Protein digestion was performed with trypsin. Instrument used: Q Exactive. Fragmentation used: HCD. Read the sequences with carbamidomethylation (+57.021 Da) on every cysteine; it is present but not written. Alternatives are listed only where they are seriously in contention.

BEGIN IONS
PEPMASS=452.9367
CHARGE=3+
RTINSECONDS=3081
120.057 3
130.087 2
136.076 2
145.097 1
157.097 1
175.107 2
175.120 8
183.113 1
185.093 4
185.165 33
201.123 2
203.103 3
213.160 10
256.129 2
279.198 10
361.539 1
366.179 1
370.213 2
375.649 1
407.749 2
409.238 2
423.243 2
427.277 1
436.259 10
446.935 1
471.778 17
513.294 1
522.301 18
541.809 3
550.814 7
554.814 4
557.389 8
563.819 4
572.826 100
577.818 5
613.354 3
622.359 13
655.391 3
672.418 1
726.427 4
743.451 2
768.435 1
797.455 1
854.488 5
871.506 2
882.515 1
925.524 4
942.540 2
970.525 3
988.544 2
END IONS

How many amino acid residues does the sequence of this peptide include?
13 residues long.

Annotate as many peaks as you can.
572.826 y11++
185.165 a2
522.301 y10++
471.778 y9++
622.359 y12++
436.259 y8++
279.198 y4++
213.160 b2
557.389 y4
175.120 y1
854.488 y8-NH3
185.093 internal TT-H2O
925.524 y9-NH3
563.819 y11-H2O++
726.427 y6-NH3
613.354 y12-H2O++
203.103 internal TT
655.391 y5-NH3
942.540 y9
871.506 y8
175.107 internal TT-CO
743.451 y6
201.123 internal VT
407.749 y7++
513.294 y10-H2O++
446.935 parent-H2O+++
183.113 internal VT-H2O
797.455 y7-NH3
427.277 y3-NH3
672.418 y5

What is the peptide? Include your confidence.
LVTTAGAADLLRR (firm)

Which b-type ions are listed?
b2.

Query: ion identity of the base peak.
The ion y11++ gives the peak at m/z 572.826; it corresponds to the last 11 residues (TTAGAADLLRR), charge 2+.

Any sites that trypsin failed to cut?
Total missed: 1 (after R12).